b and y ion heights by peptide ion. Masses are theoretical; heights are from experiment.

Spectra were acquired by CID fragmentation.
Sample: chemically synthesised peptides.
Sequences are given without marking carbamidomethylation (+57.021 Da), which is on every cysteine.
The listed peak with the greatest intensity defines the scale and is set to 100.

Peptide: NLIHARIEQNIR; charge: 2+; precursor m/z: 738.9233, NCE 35
947.5421 100 = b8,
530.3045 94 = y4,
595.3254 62 = b10^2+,
705.4155 57 = b6,
681.9019 50 = y11^2+,
659.3471 35 = y5,
549.3143 34 = b5,
772.4312 33 = y6,
538.3040 28 = b9^2+,
1302.7277 27 = b11,
568.8178 26 = y9^2+,
651.8675 23 = b11^2+,
478.2773 23 = b4,
625.3598 23 = y10^2+,
341.2183 22 = b3,
288.2030 18 = y2,
402.2459 17 = y3,
1189.6437 16 = b10,
1075.6007 16 = b9,
500.2883 11 = y8^2+,
928.5323 9 = y7,
474.2747 7 = b8^2+,
1136.6283 7 = y9,
818.4995 7 = b7,
999.5694 6 = y8,
228.1343 5 = b2,
353.2114 2 = b6^2+,
1362.7964 2 = y11,
1249.7124 2 = y10

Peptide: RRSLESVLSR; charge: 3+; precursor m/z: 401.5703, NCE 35
375.2350 100 = y3,
561.3355 73 = y5,
321.6877 64 = b5^2+,
471.2800 53 = b8^2+,
523.8013 49 = y9^2+,
365.2037 34 = b6^2+,
514.7960 34 = b9^2+,
175.1190 32 = y1,
262.1510 31 = y2,
474.3035 29 = y4,
414.7379 29 = b7^2+,
200.6244 18 = b3^2+,
157.1084 12 = b2^2+,
257.1664 11 = b4^2+,
313.2095 11 = b2,
803.4622 7 = y7,
690.3781 6 = y6,
890.4942 5 = y8,
188.1212 4 = y3^2+,
237.6554 2 = y4^2+,
828.4686 1 = b7,
281.1714 1 = y5^2+,
513.3256 1 = b4,
729.4002 1 = b6,
642.3682 1 = b5,
445.7507 1 = y8^2+,
941.5527 1 = b8,
1028.5847 1 = b9,
402.2347 1 = y7^2+

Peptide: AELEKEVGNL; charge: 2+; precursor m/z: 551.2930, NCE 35
799.4196 100 = b7,
901.4989 99 = y8,
451.2531 89 = y8^2+,
485.7456 69 = b9^2+,
788.4149 52 = y7,
201.0870 45 = b2,
659.3723 44 = y6,
303.1663 34 = y3,
443.2137 34 = b4,
856.4411 24 = b8,
970.4840 22 = b9,
700.3512 21 = b6,
314.1711 19 = b3,
402.2347 16 = y4,
286.1579 12 = b5^2+,
246.1448 11 = y2,
531.2773 7 = y5,
571.3086 7 = b5,
428.7242 6 = b8^2+,
515.7744 6 = y9^2+,
400.2134 5 = b7^2+,
330.1898 1 = y6^2+

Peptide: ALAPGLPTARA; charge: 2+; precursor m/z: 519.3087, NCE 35
391.7296 100 = y8^2+,
427.2481 39 = y9^2+,
782.4519 30 = y8,
256.1656 10 = b3,
185.1284 6 = b2,
515.2936 5 = y5,
474.7849 4 = b10^2+,
853.4890 3 = y9,
410.2398 2 = b5,
685.3992 1 = y7,
628.3777 1 = y6,
418.2408 1 = y4,
353.2183 1 = b4,
792.4614 1 = b9,
483.7902 1 = y10^2+,
246.1561 1 = y2,
317.1932 1 = y3,
620.3766 1 = b7,
314.6925 1 = y6^2+,
721.4243 1 = b8,
343.2032 1 = y7^2+,
258.1505 1 = y5^2+,
523.3239 1 = b6,
948.5625 1 = b10

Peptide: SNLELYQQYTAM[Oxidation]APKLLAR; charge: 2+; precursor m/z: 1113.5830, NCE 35
697.4719 100 = y6,
891.9822 83 = y15^2+,
1250.6925 76 = y11,
1087.6293 69 = y10,
768.5090 59 = y7,
1378.7511 58 = y12,
1506.8097 48 = y13,
986.5815 46 = y9,
915.5444 34 = y8,
1669.8730 31 = y14,
835.4402 25 = y14^2+,
1013.0455 20 = y17^2+,
956.5035 19 = y16^2+,
976.4734 15 = b8,
472.3242 15 = y4,
720.3563 15 = b6,
1529.6941 13 = b13,
557.2930 11 = b5,
1139.5367 10 = b9,
1867.9259 10 = b16,
848.4149 10 = b7,
1458.6570 9 = b12,
1240.5845 9 = b10,
1311.6216 8 = b11,
1782.9572 8 = y15,
753.9085 7 = y13^2+,
444.2089 7 = b4,
359.2401 7 = y3,
1981.0099 6 = b17,
544.3182 4 = y10^2+,
600.4191 3 = y5,
1026.5271 2 = b18^2+,
934.4666 2 = b16^2+,
1626.7468 1 = b14,
315.1663 1 = b3,
1754.8418 1 = b15,
1911.9998 1 = y16

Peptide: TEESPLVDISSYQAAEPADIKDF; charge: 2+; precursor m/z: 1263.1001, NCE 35
805.4091 100 = y7,
1720.7913 49 = b16,
1541.7118 38 = y14,
1769.8229 36 = y16,
1076.5259 28 = y10,
934.4517 26 = y8,
934.9493 26 = y17^2+,
1005.4888 21 = y9,
1454.6798 19 = y13,
1591.7487 15 = b15,
984.4884 15 = b9,
1204.5845 13 = y11,
1654.7959 13 = y15,
756.3774 13 = b7,
1367.6478 12 = y12,
522.2922 11 = y4,
409.2082 9 = y3,
1520.7115 9 = b14,
1449.6744 8 = b13,
637.3192 7 = y5,
1071.5204 7 = b10,
1868.8912 7 = y17,
1158.5525 6 = b11,
871.4044 6 = b8,
1321.6158 6 = b12,
1888.8811 4 = b18,
657.3090 4 = b6,
1148.0549 4 = y21^2+,
708.3563 3 = y6,
885.4150 2 = y16^2+,
1212.5763 1 = y22^2+,
447.1722 1 = b4,
684.3275 1 = y12^2+,
991.4913 1 = y18^2+,
1981.9753 1 = y18,
544.2249 1 = b5,
1817.8440 1 = b17,
771.3596 1 = y14^2+,
727.8436 1 = y13^2+,
602.7958 1 = y11^2+,
360.1401 1 = b3

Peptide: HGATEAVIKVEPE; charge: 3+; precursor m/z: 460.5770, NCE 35
568.3090 100 = b11^2+,
245.1132 49 = y2,
567.2521 36 = b6,
714.4033 34 = y6,
333.6639 27 = b7^2+,
666.3206 20 = b7,
357.7053 20 = y6^2+,
601.3192 15 = y5,
616.8353 11 = b12^2+,
390.2060 11 = b8^2+,
407.2395 9 = y7^2+,
779.4046 9 = b8,
496.2150 8 = b5,
284.1297 7 = b6^2+,
503.7876 5 = b10^2+,
813.4716 3 = y7,
374.1558 3 = y3,
148.0604 3 = y1,
473.2242 2 = y4,
367.1725 1 = b4,
248.6112 1 = b5^2+,
454.2534 1 = b9^2+,
195.0876 1 = b2,
507.2793 1 = y9^2+,
884.5088 1 = y8,
907.4996 1 = b9,
301.1632 1 = y5^2+,
266.1248 1 = b3,
593.3217 1 = y11^2+,
184.0899 1 = b4^2+

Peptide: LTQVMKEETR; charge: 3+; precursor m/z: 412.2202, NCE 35
510.7608 100 = y8^2+,
561.2846 86 = y9^2+,
446.7315 32 = y7^2+,
215.1390 22 = b2,
397.1973 16 = y6^2+,
276.1666 12 = y2,
331.6770 8 = y5^2+,
534.2518 7 = y4,
405.2092 4 = y3,
480.2469 3 = b8^2+,
343.1976 3 = b3,
573.3065 3 = b5,
442.2660 3 = b4,
351.2044 2 = b6^2+,
662.3468 1 = y5,
175.1190 1 = y1,
793.3873 1 = y6,
267.6295 1 = y4^2+,
530.7708 1 = b9^2+,
415.7257 1 = b7^2+,
830.4440 1 = b7,
892.4557 1 = y7,
701.4014 1 = b6,
203.1082 1 = y3^2+,
959.4866 1 = b8

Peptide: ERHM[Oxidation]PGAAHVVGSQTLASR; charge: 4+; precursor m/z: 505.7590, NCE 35
401.2014 100 = b11^3+,
333.1881 92 = y3,
547.3198 65 = y5,
446.2722 64 = y4,
551.7642 58 = b10^2+,
368.1785 41 = b10^3+,
613.3360 39 = y12^2+,
787.8782 38 = b15^2+,
737.3544 35 = b14^2+,
525.5880 32 = b15^3+,
484.2635 31 = y15^3+,
420.2085 30 = b12^3+,
819.4319 29 = y8,
449.2192 29 = b13^3+,
725.8917 23 = y15^2+,
459.7538 23 = y9^2+,
601.2984 21 = b11^2+,
673.3251 20 = b13^2+,
334.1527 17 = b5^2+,
423.2099 17 = b3,
285.6263 16 = b4^2+,
262.1510 16 = y2,
629.8091 15 = b12^2+,
570.2453 13 = b4,
563.2826 10 = b16^3+,
274.1635 10 = y5^2+,
398.1819 9 = b7^2+,
223.6397 9 = y4^2+,
533.2753 9 = y16^3+,
335.1557 8 = b9^3+,
433.7005 8 = b8^2+,
675.3784 8 = y6,
362.6634 7 = b6^2+,
578.9617 7 = y17^3+,
410.2196 6 = y8^2+,
918.5003 5 = y9,
175.1190 5 = y1,
338.1928 5 = y6^2+,
762.4105 5 = y7,
866.3937 5 = b8,
615.9724 4 = b18^3+,
677.3653 4 = y14^2+,
409.2264 3 = y12^3+,
212.1086 3 = b3^2+,
242.1114 2 = b6^3+,
381.7089 2 = y7^2+,
844.4203 2 = b16^2+,
724.3195 2 = b6,
190.7533 1 = b4^3+,
167.0977 1 = y3^2+,
502.2300 1 = b9^2+,
799.4094 1 = y16^2+,
509.2880 1 = y10^2+,
289.4694 1 = b8^3+,
923.4548 1 = b18^2+